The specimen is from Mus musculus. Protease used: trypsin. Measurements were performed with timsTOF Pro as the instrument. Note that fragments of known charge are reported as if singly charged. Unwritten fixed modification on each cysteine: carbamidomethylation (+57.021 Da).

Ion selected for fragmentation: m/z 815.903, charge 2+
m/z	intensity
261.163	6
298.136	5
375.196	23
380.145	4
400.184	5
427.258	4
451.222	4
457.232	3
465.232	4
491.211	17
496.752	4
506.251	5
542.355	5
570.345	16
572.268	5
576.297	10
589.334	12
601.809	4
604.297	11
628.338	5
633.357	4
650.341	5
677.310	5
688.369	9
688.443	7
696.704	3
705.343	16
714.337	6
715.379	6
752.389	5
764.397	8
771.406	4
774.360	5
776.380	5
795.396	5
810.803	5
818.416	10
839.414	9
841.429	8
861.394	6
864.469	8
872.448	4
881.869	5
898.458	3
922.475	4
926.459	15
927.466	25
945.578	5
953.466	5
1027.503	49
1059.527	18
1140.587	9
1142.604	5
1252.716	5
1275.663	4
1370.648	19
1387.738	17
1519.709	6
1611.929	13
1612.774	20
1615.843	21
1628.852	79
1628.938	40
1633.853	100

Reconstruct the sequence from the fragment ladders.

Charge 2+ and m/z 815.903 put the neutral mass of the precursor at 1629.791 Da.

y ladder as read from the C-terminus, with water plus a proton (19.018) as the base:
y 375.196: +356.178 = a stretch that the mass alone does not identify
y 589.334: +214.138 = a gap that could be L/I + T
y 752.389: +163.055 = Y
y 839.414: +87.025 = S
y 926.459: +87.045 = S
y 1027.503: +101.044 = T
y 1140.587: +113.084 = L/I
y 1370.648: +230.061 = tentatively D + D
Going from the last y ion to the whole peptide (MH+): 260.15 = a gap that could be F + L/I

b ladder, starting at 1.007 for a proton, read from the N-terminus:
b2 261.163: +260.156 = a gap that could be F + L/I
b4 491.211: +230.048 = tentatively D + D
b5 604.297: +113.086 = L/I
b6 705.343: +101.046 = T

Together the steps give [260.156 Da][230.048 Da]LTSSY[214.138 Da][356.178 Da], with each open stretch written as its mass. Each L may be isoleucine.

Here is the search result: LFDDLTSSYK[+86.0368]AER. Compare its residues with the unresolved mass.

The gap of 260.156 is LF, calculated 260.152.
The gap of 230.048 is DD, calculated 230.054.
The gap of 214.138 is K[+86.0368], calculated 214.132.
The gap of 356.178 is AER, calculated 356.181.
Whole peptide: calculated 1629.789 Da, measured 1629.791.

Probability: 90%
Ions assigned:
m/z 261.163: b2
m/z 375.196: y3
m/z 465.232: SYK[+86.0368] internal
m/z 491.211: b4
m/z 589.334: y4
m/z 604.297: b5
m/z 677.310: y11-NH3²⁺
m/z 705.343: b6
m/z 752.389: y5
m/z 774.360: b7-H2O
m/z 839.414: y6
m/z 861.394: b8-H2O
m/z 926.459: y7
m/z 1027.503: y8
m/z 1140.587: y9
m/z 1370.648: y11